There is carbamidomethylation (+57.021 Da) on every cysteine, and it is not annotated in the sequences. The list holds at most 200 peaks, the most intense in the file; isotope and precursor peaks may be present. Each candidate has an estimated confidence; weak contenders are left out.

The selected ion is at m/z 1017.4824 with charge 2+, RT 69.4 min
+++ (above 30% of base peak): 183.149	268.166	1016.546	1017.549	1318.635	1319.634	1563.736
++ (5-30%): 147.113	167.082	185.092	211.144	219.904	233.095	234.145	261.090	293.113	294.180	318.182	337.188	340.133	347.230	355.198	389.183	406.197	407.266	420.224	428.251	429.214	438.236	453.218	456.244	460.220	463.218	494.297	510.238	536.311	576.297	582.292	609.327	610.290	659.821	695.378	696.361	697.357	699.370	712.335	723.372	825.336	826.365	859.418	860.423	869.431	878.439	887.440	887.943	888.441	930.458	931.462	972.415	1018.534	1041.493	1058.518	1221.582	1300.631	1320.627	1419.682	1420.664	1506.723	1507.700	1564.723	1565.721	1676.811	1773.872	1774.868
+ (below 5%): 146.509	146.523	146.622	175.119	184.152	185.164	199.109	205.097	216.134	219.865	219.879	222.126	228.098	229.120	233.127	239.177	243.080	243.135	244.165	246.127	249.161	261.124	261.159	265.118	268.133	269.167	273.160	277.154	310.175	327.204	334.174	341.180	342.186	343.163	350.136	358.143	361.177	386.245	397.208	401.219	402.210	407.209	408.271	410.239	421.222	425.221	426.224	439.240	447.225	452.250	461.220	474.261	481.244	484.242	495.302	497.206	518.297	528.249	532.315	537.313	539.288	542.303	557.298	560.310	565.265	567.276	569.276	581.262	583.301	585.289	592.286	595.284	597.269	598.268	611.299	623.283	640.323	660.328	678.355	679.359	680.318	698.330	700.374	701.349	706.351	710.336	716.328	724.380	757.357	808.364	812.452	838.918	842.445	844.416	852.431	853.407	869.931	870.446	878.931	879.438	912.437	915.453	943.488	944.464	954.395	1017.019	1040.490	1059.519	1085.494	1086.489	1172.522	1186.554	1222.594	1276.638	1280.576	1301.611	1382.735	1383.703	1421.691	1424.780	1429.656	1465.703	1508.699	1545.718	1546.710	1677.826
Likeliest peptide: EMPLGSTPYQAYSDFLSK
ID confidence: high
Modified residues: none
Theoretical neutral mass: 2032.9452 Da
Mass error: +2.5 ppm
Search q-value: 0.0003
Protein match: Small ribosomal subunit protein uS5 (RpS2, P31009)
Protein positions: 241-258
Species: Drosophila melanogaster
Observed mass: 2032.950 Da
Order not shown by the fragments: E1-M2
Fragment assignments:
m/z 147.113: y1
m/z 183.149: PL-CO internal
m/z 184.152: PL-CO internal M+1
m/z 199.109: TP internal
m/z 211.144: PL internal
m/z 216.134: y2-H2O
m/z 233.095: a2
m/z 233.127: PY-CO internal
m/z 234.145: y2
m/z 243.080: b2-H2O
m/z 261.090: b2
m/z 261.124: PY internal
m/z 261.159: FL internal
m/z 268.166: PLG internal
m/z 269.167: PLG internal M+1
m/z 340.133: b3-H2O
m/z 342.186: MPL internal
m/z 343.163: GSTP internal
m/z 347.230: y3
m/z 350.136: SDF internal
m/z 355.198: PLGS internal
m/z 358.143: b3
m/z 389.183: PYQ internal
m/z 453.218: b4-H2O
m/z 456.244: PLGST internal
m/z 460.220: PYQA internal
m/z 461.220: PYQA internal M+1
m/z 463.218: SDFL internal
m/z 494.297: y4
m/z 495.302: y4 M+1
m/z 510.238: b5-H2O
m/z 528.249: b5
m/z 597.269: b6-H2O
m/z 598.268: b6-H2O M+1
m/z 609.327: y5
m/z 623.283: PYQAY internal
m/z 659.821: y11 2+
m/z 660.328: y11 2+ M+1
m/z 696.361: y6
m/z 716.328: b7
m/z 838.918: y15 2+
m/z 859.418: y7
m/z 860.423: y7 M+1
m/z 878.439: y16-H2O 2+
m/z 887.440: y16 2+
m/z 887.943: y16 2+ M+1
m/z 888.441: y16 2+ M+2
m/z 930.458: y8
m/z 931.462: y8 M+1
m/z 1041.493: y9-NH3
m/z 1058.518: y9
m/z 1059.519: y9 M+1
m/z 1221.582: y10
m/z 1222.594: y10 M+1
m/z 1300.631: y11-H2O
m/z 1301.611: y11-NH3
m/z 1318.635: y11
m/z 1319.634: y11 M+1
m/z 1320.627: y11 M+2
m/z 1419.682: y12
m/z 1506.723: y13
m/z 1545.718: y14-H2O
m/z 1546.710: y14-NH3
m/z 1563.736: y14
m/z 1676.811: y15
m/z 1677.826: y15 M+1
m/z 1773.872: y16
m/z 1774.868: y16 M+1

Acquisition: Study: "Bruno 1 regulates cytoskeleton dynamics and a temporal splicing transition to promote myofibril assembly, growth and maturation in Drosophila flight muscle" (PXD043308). Taxonomy: Drosophila melanogaster. Protease for the digest: trypsin. Peptides were fragmented with HCD and the spectra were recorded on Q Exactive HF.